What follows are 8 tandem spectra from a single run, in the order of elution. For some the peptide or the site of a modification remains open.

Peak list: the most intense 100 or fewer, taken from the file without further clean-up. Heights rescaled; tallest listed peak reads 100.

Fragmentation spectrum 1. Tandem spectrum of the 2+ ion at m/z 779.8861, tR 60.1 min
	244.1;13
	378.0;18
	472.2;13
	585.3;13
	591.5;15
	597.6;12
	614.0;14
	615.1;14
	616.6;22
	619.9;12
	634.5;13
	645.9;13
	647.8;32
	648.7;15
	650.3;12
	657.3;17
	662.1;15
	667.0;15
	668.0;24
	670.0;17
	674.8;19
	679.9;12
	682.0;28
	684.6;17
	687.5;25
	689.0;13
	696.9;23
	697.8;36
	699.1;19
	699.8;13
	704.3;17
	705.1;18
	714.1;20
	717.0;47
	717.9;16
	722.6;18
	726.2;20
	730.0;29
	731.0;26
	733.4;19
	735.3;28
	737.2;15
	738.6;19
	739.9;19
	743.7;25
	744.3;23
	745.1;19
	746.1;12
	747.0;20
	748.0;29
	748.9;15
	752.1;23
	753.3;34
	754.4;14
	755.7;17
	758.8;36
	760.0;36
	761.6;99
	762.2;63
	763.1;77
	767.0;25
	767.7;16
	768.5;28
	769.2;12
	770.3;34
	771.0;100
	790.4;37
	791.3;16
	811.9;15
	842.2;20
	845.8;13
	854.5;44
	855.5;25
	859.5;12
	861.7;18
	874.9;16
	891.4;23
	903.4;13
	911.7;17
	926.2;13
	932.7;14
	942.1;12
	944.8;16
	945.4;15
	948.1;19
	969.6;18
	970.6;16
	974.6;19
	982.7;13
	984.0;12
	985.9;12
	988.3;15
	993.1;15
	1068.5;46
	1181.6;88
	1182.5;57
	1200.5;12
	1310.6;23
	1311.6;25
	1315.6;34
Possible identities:
- TM(ox)EPDADVVLLDPK 0.90
- TM(ox)EPDDAVVLLDPK 0.05
Matched intensity: 19%
Bonds covered: 8 of 13
Stretches of unproven order: T1-M2, P4-D5, A6-V8, P13-K14
Ions assigned, assuming the first: 244.1: y2, 378.0: b3, 472.2: y4, 585.3: y5, 591.5: y11++, 684.6: y6, 771.0: precursor-H2O++, 969.6: y9, 974.6: b9, 1181.6: y11, 1182.5: y11 isotope, 1200.5: b11, 1310.6: y12, 1315.6: b12

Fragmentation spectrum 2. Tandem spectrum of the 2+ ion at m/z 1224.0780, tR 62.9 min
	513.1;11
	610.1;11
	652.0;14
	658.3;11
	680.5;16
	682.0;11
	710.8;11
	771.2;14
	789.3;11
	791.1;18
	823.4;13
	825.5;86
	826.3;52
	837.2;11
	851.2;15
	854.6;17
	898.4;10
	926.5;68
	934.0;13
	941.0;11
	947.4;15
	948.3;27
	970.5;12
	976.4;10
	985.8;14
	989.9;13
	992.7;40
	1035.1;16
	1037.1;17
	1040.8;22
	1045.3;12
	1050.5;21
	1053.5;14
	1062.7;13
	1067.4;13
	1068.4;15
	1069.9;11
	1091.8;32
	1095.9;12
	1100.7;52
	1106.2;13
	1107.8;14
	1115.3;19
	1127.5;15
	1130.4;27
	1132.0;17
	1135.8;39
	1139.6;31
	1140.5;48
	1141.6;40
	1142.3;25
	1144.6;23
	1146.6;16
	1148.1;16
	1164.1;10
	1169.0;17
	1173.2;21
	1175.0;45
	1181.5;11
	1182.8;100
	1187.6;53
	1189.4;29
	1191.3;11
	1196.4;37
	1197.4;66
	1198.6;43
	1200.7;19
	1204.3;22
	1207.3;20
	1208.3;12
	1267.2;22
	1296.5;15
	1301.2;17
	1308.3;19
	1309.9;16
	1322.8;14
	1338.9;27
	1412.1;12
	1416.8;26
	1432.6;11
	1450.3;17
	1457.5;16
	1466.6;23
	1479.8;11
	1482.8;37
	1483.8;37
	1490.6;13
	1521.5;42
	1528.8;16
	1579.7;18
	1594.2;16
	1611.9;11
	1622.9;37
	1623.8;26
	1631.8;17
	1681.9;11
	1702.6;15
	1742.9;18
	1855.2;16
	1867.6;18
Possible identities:
- NVYADEGSEPMDAAATPAVQALAR 0.90
Matched intensity: 22%
Bonds covered: 6 of 23
Stretches of unproven order: N1-S8, P10-D12, P17-R24
Ions assigned: 825.5: y8, 926.5: y9, 947.4: b9-H2O, 948.3: b9-NH3, 1045.3: b10-NH3, 1068.4: y11, 1139.6: y12, 1308.3: b12, 1432.6: b14-H2O, 1482.8: y15, 1483.8: y15 isotope, 1521.5: b15, 1611.9: y16, 1622.9: b16, 1623.8: b16 isotope, 1702.6: b17-NH3

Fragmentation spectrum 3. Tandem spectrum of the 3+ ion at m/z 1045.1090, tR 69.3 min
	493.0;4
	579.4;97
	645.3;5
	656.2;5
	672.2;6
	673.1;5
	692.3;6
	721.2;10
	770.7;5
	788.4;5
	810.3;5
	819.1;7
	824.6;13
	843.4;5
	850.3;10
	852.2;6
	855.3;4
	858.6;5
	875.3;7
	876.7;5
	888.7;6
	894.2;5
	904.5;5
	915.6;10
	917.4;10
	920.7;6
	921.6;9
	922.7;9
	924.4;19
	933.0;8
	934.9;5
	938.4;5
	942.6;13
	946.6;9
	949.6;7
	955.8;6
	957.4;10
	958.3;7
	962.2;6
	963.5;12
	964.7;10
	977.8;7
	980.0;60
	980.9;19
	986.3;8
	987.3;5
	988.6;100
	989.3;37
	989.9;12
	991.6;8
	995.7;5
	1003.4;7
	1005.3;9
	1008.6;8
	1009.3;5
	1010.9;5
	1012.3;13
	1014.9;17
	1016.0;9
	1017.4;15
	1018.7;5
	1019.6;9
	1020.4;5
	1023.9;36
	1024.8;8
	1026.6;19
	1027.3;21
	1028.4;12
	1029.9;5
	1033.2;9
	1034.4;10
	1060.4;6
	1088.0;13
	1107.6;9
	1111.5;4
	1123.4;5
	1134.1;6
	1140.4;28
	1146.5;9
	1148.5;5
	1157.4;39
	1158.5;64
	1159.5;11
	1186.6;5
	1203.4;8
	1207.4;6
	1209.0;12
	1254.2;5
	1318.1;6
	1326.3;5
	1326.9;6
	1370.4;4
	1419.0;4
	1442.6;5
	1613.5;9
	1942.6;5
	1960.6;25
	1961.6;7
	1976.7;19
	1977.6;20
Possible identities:
- LGLSIDEDDEAPENDTDM(ox)PPLEDDAGESK 0.90
Matched intensity: 46%
Bonds covered: 12 of 28
Stretches of unproven order: L1-E7, D9-E10, P12-E13, N14-D15, T16-D17, D23-K29
Ions assigned: 579.4: y11++, 721.2: y7, 843.4: b8, 850.3: y8, 875.3: y16++, 915.6: b17++, 963.5: y9, 980.0: b18-H2O++, 988.6: y18++, 1014.9: y19-H2O++, 1023.9: y19++, 1060.4: y10, 1140.4: b11-H2O or y11-NH3, 1157.4: y11, 1158.5: b11, 1159.5: b11 isotope, 1203.4: y22++, 1613.5: b15, 1976.7: b18, 1977.6: b18 isotope

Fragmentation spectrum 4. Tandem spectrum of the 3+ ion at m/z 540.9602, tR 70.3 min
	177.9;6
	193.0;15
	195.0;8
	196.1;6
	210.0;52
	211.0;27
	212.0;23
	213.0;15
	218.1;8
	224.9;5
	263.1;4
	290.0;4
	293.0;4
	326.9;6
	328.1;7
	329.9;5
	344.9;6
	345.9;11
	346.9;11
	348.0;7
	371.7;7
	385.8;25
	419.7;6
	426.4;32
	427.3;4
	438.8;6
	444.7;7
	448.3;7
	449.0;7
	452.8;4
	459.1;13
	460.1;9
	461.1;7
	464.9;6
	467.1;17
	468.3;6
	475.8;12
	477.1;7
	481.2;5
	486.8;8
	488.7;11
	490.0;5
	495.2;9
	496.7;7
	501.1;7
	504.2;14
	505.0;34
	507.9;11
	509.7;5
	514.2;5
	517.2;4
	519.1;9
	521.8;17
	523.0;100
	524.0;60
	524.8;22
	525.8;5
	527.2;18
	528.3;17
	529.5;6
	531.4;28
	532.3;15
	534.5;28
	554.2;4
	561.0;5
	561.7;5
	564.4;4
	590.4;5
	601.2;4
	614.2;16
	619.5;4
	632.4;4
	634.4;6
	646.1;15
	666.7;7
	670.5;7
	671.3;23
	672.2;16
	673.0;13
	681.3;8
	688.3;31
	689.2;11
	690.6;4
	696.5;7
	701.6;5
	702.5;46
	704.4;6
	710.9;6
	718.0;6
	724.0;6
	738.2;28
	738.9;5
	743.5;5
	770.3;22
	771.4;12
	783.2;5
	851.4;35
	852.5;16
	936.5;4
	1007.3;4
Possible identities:
- LQQMLGVYDEILAK 0.50
- LQQMIGVYDEILAK 0.50
Ions assigned, assuming the first: 218.1: y2, 385.8: b7++, 426.4: y7++, 475.8: y8++, 495.2: y9-H2O++, 501.1: b4, 504.2: y9++, 614.2: b5, 646.1: b11++, 671.3: b6, 688.3: y6, 689.2: y6 isotope, 702.5: b12++, 738.2: b13++, 770.3: b7, 771.4: b7 isotope, 851.4: y7, 852.5: y7 isotope

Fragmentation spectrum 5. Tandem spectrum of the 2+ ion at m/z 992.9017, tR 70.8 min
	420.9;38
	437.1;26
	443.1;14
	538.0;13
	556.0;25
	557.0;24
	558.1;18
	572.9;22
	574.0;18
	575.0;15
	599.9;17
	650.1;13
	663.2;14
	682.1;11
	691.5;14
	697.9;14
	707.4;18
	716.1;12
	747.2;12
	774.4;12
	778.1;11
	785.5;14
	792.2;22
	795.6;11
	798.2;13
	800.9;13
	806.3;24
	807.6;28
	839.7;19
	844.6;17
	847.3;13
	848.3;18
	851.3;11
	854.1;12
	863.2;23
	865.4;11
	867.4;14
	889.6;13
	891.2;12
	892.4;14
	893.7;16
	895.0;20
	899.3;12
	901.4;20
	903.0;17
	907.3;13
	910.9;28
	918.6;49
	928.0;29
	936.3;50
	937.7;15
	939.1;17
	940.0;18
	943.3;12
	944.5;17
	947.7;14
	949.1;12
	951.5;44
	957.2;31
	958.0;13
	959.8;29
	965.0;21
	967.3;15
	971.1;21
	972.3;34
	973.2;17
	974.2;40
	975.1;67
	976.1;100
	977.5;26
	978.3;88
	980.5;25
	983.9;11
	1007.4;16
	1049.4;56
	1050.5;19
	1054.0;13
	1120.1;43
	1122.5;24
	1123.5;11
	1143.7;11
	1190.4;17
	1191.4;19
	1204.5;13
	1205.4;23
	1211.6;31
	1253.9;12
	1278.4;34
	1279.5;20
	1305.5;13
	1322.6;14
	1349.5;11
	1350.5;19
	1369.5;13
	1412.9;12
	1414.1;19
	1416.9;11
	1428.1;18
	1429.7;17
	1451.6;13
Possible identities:
- FDELMASAAADAEEGEEEA 0.99
Matched intensity: 23%
Bonds covered: 10 of 18
Stretches of unproven order: F1-M5, G15-A19
Ions assigned: 663.2: y6, 707.4: b6, 792.2: y7, 847.3: b8-H2O, 863.2: y8, 865.4: b8, 936.3: b9, 978.3: y9, 983.9: precursor-H2O++, 1007.4: b10, 1049.4: y10, 1050.5: y10 isotope, 1122.5: b11, 1123.5: b11 isotope, 1191.4: y12, 1278.4: y13, 1279.5: y13 isotope, 1322.6: b13, 1349.5: y14, 1451.6: b14

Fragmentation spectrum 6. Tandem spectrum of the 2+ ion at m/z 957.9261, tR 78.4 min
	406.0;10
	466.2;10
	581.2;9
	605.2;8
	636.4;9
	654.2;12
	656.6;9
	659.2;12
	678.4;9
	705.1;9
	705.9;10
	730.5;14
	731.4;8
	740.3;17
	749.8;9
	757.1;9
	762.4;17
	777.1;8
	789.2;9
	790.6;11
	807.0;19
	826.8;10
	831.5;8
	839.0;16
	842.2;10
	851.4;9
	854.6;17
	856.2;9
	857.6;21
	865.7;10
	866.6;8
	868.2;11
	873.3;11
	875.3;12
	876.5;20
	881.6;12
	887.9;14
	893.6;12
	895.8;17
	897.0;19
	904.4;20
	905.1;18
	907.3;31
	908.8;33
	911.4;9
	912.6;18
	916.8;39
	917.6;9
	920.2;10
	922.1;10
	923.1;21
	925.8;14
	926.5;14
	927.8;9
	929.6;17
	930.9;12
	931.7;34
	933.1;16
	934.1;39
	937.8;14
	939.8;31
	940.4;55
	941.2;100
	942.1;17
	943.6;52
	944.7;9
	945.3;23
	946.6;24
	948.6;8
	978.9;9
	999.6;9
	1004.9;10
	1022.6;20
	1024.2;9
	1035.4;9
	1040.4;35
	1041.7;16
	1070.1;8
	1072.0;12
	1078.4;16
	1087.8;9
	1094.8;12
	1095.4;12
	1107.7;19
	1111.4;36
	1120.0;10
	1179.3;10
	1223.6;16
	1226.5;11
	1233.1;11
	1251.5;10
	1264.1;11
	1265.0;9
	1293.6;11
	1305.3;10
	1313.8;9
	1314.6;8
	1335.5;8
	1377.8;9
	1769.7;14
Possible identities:
- M(ox)TAIEELAGM(ox)DVLC(cam)SDK 0.60
- something unlisted 0.40
Ions assigned: 605.2: y5-NH3, 875.3: b8, 1040.4: y9, 1111.4: y10, 1293.6: b12

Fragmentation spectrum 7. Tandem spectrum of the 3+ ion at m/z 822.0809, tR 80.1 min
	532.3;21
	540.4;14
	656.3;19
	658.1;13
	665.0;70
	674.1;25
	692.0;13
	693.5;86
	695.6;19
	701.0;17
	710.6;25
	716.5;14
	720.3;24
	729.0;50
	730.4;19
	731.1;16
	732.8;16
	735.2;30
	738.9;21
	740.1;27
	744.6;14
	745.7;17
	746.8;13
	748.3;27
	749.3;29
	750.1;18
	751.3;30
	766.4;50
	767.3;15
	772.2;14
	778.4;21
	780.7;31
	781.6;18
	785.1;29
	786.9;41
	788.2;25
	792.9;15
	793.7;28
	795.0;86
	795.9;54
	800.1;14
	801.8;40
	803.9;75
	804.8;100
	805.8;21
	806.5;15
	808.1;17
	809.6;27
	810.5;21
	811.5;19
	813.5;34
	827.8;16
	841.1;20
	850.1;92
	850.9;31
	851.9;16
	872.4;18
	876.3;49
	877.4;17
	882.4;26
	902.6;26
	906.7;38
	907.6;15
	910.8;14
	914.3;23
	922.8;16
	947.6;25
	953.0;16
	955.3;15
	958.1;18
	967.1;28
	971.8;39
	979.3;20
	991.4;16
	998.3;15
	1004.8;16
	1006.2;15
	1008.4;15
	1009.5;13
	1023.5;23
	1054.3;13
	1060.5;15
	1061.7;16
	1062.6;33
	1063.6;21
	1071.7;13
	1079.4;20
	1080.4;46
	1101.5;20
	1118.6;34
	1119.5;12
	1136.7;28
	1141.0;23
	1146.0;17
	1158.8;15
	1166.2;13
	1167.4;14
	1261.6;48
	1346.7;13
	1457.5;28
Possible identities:
- FYNDLLNQAGPLGNAQSELLMR 0.99
Matched intensity: 37%
Bonds covered: 15 of 21
Stretches of unproven order: F1-L5, P11-L12, M21-R22
Ions assigned: 532.3: y4, 665.0: y12++, 674.1: b12++, 693.5: y13++, 729.0: y14++, 730.4: y6-H2O, 748.3: y6, 749.3: b6-NH3, 750.1: b6-NH3 isotope, 766.4: b6, 767.3: b6 isotope, 792.9: y15++, 795.0: b15++, 850.1: y16++, 876.3: y7, 877.4: y7 isotope, 902.6: b17++, 906.7: y17++, 947.6: y8, 967.1: b18++, 991.4: b8-NH3, 1008.4: b8, 1023.5: b19++, 1061.7: y9, 1079.4: b9, 1080.4: b20++, 1118.6: y10, 1119.5: y10 isotope, 1346.7: b12

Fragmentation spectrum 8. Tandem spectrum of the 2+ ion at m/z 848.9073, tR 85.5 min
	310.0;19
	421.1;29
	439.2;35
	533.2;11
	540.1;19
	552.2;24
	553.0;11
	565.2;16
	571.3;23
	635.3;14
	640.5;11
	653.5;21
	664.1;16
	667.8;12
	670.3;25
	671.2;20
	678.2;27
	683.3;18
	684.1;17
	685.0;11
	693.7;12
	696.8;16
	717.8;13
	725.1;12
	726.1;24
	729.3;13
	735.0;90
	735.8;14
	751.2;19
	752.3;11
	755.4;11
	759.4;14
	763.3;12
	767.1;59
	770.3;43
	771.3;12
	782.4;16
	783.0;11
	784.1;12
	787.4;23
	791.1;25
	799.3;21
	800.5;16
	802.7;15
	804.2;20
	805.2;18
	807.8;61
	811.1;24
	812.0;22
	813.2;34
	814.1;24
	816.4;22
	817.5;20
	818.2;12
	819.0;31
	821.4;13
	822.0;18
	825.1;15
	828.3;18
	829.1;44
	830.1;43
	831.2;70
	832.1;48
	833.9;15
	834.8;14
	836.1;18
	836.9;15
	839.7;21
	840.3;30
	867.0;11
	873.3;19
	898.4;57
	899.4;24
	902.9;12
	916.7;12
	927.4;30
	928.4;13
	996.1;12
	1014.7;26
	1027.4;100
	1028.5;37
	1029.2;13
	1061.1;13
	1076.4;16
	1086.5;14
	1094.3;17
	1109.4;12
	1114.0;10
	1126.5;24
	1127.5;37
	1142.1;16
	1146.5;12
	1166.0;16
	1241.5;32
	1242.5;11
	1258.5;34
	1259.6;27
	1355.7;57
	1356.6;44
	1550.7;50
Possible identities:
- DLLNDVEQSMIEYK 0.99
Matched intensity: 40%
Bonds covered: 12 of 13
Stretches of unproven order: D1-L2
Ions assigned: 310.0: y2, 439.2: y3, 552.2: y4, 553.0: y4 isotope, 571.3: b5, 670.3: b6, 678.2: y11++, 683.3: y5, 735.0: y12++, 770.3: y6, 771.3: y6 isotope, 782.4: b7-NH3 or y13-H2O++, 799.3: b7, 840.3: precursor-H2O++, 898.4: y7, 899.4: y7 isotope, 927.4: b8, 928.4: b8 isotope, 1027.4: y8, 1028.5: y8 isotope, 1109.4: y9-NH3, 1126.5: y9, 1241.5: y10, 1242.5: y10 isotope, 1258.5: b11, 1259.6: b11 isotope, 1355.7: y11, 1356.6: y11 isotope, 1550.7: b13

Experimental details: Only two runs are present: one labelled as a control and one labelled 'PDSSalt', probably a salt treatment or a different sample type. Digestion: trypsin. Fragmentation type: CID. Fragment m/z values are accurate only to about 0.5.